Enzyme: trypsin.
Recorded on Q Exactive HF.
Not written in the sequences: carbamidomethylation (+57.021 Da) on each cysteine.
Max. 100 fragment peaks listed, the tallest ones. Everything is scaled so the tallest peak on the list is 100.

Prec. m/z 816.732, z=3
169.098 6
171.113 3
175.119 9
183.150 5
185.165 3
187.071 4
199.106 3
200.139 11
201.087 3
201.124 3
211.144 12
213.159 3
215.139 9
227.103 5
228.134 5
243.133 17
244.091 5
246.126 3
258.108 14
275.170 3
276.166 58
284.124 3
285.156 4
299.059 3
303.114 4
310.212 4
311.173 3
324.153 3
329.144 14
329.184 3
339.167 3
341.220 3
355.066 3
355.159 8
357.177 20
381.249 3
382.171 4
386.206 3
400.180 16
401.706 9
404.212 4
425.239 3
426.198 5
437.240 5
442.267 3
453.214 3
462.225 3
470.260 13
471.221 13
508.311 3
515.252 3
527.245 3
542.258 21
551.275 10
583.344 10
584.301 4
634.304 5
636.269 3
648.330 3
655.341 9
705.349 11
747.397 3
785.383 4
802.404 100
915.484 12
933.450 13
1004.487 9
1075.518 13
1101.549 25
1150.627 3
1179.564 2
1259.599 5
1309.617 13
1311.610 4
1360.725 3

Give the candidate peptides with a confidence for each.
1. AADAAAAIGEGLQSFCIPGSVADTR, 99%

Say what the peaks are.
m/z 171.113: internal IG
m/z 175.119: y(1)
m/z 183.150: internal IP-28
m/z 187.071: internal AD
m/z 211.144: internal IP
m/z 244.091: internal GEG
m/z 258.108: b(3)
m/z 276.166: y(2)
m/z 285.156: internal AAAA
m/z 311.173: internal LQS-18
m/z 329.144: b(4)
m/z 329.184: internal LQS
m/z 357.177: internal IGEG
m/z 382.171: b(5)-18
m/z 386.206: internal GLQS
m/z 400.180: b(5)
m/z 401.706: y(8)^2
m/z 453.214: b(6)-18
m/z 462.225: y(4)
m/z 471.221: b(6)
m/z 527.245: internal PGSVAD
m/z 542.258: b(7)
m/z 648.330: y(6)
m/z 655.341: b(8)
m/z 705.349: y(7)
m/z 785.383: y(8)-17
m/z 802.404: y(8)
m/z 915.484: y(9)
m/z 1075.518: y(10)
m/z 1309.617: y(12)

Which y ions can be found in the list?
y1, y2, y4, y6, y7, y8, y9, y10 and y12.

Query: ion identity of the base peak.
The peak at m/z 802.404 is assigned to y(8), which represents the last 8 residues (PGSVADTR), charge 1+.

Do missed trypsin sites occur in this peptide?
It has none.